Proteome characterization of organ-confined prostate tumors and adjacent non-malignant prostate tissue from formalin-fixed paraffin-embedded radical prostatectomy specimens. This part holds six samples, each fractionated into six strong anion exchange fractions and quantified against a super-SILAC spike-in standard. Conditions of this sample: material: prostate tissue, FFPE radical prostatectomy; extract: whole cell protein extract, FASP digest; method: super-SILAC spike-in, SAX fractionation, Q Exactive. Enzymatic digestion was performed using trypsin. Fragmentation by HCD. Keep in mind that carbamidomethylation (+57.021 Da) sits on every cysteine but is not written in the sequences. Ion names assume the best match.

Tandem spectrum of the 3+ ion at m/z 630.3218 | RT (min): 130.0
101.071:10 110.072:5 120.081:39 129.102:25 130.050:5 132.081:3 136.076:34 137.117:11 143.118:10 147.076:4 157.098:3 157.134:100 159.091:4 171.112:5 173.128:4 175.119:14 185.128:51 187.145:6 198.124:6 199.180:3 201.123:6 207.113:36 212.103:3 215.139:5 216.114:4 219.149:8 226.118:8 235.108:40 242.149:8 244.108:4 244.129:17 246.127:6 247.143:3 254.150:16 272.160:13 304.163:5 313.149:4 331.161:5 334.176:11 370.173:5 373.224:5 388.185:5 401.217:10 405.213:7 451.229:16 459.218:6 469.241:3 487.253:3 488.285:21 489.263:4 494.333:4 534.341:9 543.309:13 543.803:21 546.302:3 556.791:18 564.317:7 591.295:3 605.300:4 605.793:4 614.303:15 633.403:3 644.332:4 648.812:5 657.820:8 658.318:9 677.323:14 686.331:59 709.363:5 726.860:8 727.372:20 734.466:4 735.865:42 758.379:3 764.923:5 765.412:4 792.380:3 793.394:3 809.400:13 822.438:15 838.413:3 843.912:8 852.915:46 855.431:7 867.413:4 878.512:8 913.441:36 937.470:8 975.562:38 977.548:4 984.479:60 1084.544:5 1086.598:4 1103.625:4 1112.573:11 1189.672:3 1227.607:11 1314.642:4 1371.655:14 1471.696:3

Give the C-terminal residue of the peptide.
R = arginine.

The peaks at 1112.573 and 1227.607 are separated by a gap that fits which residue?
The gap equals 115.034 and corresponds to asparagine (N) with deamidation, which has a residue mass of 115.027.

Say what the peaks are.
imm(F) 120.081
VG-CO internal 129.102
imm(Y) 136.076
VG internal 157.098
a2 157.134
IS-CO internal 173.128
y1 175.119
b2 185.128
IS internal 201.123
SF-CO internal 207.113
FV-CO internal 219.149
y3^2 226.118
SF internal 235.108
N(deam)K internal 244.129
FV internal 247.143
b3-H2O 254.150
b3 272.160
y2 304.163
SN(deam)K-H2O internal 313.149
SN(deam)K internal 331.161
SFV internal 334.176
GSN(deam)K internal 388.185
b4-H2O 401.217
y3 451.229
y4-H2O 546.302
y9^2 556.791
y4 564.317
y10-H2O^2 605.300
y10-NH3^2 605.793
y10^2 614.303
y11-H2O^2 648.812
y11^2 657.820
y11^2 isotope 658.318
y12-H2O^2 677.323
y12^2 686.331
y5-H2O 709.363
y13-H2O^2 726.860
y5 727.372
y13^2 735.865
b15^2 793.394
y14^2 809.400
y6-H2O 838.413
y15-H2O^2 843.912
y15^2 852.915
y7 913.441
y8 984.479
y9 1112.573
y10 1227.607
y11 1314.642
y12 1371.655

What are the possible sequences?
AISFVGSN(deam)KAGEYIFER (very high, 99%)

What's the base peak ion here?
At m/z 157.134: a2, corresponding to the first 2 residues (AI), charge 1+, minus CO.

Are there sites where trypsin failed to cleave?
Yes; the enzyme missed 1, after K9.